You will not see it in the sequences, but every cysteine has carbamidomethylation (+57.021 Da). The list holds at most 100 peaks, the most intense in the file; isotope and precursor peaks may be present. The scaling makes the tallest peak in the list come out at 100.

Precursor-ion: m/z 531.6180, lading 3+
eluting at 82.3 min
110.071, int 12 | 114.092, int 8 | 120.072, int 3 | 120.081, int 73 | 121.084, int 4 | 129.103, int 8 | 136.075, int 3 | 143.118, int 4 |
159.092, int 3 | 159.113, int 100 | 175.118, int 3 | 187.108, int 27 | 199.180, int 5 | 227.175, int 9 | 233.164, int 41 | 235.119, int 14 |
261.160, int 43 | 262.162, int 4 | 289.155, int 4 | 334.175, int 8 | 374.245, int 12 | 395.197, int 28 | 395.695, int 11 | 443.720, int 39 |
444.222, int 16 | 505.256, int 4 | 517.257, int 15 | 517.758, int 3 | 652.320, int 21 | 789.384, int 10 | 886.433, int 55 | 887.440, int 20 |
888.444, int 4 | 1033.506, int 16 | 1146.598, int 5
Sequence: SVFLIFPHFCLGR
P(correct): 99%
Mass error: -0.7 ppm; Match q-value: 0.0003; From protein: Phospholipid-transporting ATPase ABCA1 (Abca1, P41233); Protein positions: 1805-1817; Taxon: Mus musculus; Measured neutral mass: 1591.832 Da
Ions assigned: a2 159.113 | immonium F 120.081 | y7 886.433 | int. FL 261.160 | int. FL-CO 233.164 | y7++ 443.720 | y6++ 395.197 | b2 187.108 | y5 652.320 | y7 isotope 887.440 | y8 1033.506 | y7++ isotope 444.222 | y8++ 517.257 | int. PH 235.119 | int. FLI 374.245 | immonium H 110.071 | y6++ isotope 395.695 | y6 789.384 | int. LI 227.175 | b3 334.175 | int. LI-CO 199.180 | y9 1146.598 | y4 505.256 | immonium F isotope 121.084 | int. FL isotope 262.162 | y7 2nd isotope 888.444 | y1 175.118 | y8++ isotope 517.758

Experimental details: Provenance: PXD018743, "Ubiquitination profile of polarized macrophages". Sample source (organism): Mus musculus. Experimental condition: material: macrophages; treatment: vehicle (PBS); extract: K-ε-GG ubiquitin remnant peptide enrichment. The proteins had been digested by trypsin. Mass spectrometer Q Exactive, fragmentation HCD.